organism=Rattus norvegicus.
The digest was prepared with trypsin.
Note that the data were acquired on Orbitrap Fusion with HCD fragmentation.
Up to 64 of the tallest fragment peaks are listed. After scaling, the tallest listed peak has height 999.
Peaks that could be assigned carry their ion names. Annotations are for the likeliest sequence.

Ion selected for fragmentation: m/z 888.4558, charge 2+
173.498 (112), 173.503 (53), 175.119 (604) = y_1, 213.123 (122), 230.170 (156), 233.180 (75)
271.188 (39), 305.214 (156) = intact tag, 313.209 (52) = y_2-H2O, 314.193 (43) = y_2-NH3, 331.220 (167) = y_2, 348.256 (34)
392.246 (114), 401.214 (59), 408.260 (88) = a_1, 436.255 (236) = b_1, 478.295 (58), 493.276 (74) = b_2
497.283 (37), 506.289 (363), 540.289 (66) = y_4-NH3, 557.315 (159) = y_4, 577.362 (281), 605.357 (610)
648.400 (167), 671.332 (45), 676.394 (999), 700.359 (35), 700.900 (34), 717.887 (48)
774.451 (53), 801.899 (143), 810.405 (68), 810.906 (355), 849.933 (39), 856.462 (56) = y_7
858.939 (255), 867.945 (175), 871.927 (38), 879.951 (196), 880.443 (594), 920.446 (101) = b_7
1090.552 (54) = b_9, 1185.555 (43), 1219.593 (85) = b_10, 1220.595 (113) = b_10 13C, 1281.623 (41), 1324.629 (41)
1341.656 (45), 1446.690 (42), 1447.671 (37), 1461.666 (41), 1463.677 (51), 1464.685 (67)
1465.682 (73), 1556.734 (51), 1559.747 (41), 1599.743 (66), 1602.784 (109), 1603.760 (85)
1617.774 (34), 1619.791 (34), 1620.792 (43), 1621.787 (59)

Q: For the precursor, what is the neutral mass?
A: Neutral mass = 2 × (m/z − 1.00728) = 1774.897 Da.

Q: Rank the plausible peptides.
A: [TMTpro]-MGPSGGEGIEPERR (confident)

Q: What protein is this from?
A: LIM and SH3 domain protein 1 (Lasp1, Q99MZ8), residues 131 to 144.

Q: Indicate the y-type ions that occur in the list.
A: y1, y2, y4 and y7.

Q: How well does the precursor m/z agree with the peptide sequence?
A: Error +0.8 ppm vs. calculated m/z 888.4551.

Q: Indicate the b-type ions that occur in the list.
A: b1, b2, b7, b9 and b10.